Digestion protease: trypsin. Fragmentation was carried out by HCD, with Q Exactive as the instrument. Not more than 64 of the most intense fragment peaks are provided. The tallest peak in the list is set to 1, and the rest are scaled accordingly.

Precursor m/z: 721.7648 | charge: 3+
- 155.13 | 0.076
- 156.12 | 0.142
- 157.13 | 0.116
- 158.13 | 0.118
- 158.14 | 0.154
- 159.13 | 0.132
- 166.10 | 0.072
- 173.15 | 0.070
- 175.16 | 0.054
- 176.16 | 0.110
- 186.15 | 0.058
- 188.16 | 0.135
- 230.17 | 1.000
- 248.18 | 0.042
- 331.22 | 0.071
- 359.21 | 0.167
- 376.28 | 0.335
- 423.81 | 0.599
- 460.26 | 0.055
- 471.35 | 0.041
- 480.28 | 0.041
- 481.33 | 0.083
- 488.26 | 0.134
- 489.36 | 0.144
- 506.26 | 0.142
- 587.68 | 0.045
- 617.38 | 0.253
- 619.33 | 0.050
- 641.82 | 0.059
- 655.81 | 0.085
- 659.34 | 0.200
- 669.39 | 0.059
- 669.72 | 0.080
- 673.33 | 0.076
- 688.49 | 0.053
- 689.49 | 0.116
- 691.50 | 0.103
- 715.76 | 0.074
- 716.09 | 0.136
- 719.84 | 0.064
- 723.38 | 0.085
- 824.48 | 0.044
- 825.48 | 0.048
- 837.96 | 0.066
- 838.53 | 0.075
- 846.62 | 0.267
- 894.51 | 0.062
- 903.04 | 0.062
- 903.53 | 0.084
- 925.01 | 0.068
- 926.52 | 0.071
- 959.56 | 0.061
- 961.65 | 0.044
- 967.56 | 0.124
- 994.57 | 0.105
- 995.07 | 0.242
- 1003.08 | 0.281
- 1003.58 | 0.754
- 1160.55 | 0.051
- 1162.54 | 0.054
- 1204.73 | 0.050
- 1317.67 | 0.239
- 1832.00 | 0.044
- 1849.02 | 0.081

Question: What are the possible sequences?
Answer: [TMT6plex]-EENK[TMT6plex]GGEDK[TMT6plex]LK[TMT6plex]
Estimated confidence: 0.99

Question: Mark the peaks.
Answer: 230.17: whole tag, 331.22: a1+, 359.21: b1+, 376.28: y1+, 423.81: y3++, 460.26: a2+, 471.35: y2-H2O+, 480.28: b4++, 481.33: y4++, 488.26: b2+, 489.36: y2+, 659.34: b8++, 715.76: prec-H2O+++, 716.09: prec-NH3+++, 837.96: b9++, 846.62: y3+, 894.51: b10++, 903.04: y10++, 959.56: b4+, 961.65: y4+, 1204.73: y7+, 1317.67: b8+

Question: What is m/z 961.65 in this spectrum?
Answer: m/z 961.65 is assigned as y4+, that is, the last 4 residues (DKLK), charge 1+.

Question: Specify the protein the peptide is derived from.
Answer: 14-3-3 protein epsilon (Ywhae, P62259), residues 70 to 80.